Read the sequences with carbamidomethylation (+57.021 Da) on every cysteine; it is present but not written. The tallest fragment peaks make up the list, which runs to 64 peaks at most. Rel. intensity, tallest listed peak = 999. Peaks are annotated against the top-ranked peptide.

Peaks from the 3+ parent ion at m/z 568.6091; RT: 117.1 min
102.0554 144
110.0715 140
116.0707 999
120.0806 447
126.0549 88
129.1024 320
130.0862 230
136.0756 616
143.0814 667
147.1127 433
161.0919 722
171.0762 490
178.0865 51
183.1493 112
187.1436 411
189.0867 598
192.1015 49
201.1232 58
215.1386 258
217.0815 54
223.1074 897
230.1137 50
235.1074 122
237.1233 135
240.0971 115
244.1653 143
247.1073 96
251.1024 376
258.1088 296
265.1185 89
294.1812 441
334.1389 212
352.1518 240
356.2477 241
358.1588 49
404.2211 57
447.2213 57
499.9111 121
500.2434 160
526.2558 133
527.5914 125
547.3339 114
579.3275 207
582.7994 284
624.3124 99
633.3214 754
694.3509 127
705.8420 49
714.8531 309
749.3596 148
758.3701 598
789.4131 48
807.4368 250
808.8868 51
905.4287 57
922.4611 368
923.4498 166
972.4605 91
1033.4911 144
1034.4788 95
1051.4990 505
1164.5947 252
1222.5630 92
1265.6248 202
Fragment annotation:
ion	m/z
imm. E	102.0554
imm. F	120.0806
y(1)-H2O+	129.1024
y(1)-NH3+	130.0862
imm. Y	136.0756
y(1)+	147.1127
a(2)+	161.0919
b(2)-H2O+	171.0762
TL-CO internal	187.1436
b(2)+	189.0867
TL internal	215.1386
SY-CO internal	223.1074
YT-CO internal	237.1233
YT-H2O internal	247.1073
SY internal	251.1024
b(3)-H2O+	258.1088
YT internal	265.1185
y(2)+	294.1812
TSY-H2O internal	334.1389
TSY internal	352.1518
LED internal	358.1588
y(6)++	404.2211
DLDR internal	500.2434
y(8)++	526.2558
y(4)+	579.3275
y(9)++	582.7994
y(10)-H2O++	624.3124
y(10)++	633.3214
y(5)+	694.3509
y(11)-H2O++	705.8420
y(11)++	714.8531
y(12)-H2O++	749.3596
y(12)++	758.3701
y(6)+	807.4368
y(13)++	808.8868
y(7)-NH3+	905.4287
y(7)+	922.4611
y(8)-H2O+	1033.4911
y(8)-NH3+	1034.4788
y(8)+	1051.4990
y(9)+	1164.5947
y(10)+	1265.6248
Assignment: STSYTLEDLDREFK - 99%
Modified residues: none | Molecular formula: C74H114N18O28 | Calculated monoisotopic mass: 1702.8050 Da | Error: +0.3 ppm | Explained intensity: 77% | Bond coverage: 12 of 13 | Source protein: UDP-glucuronosyltransferase 1A9 (UGT1A9, O60656) | Position in protein: 78-91 | Measured neutral mass: 1702.805 Da | Stretches of unproven order: R11-E12

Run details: The origin of the sample is Homo sapiens. Conditions of this sample: method: Q Exactive, LC-MS/MS. Fragmentation mode: HCD.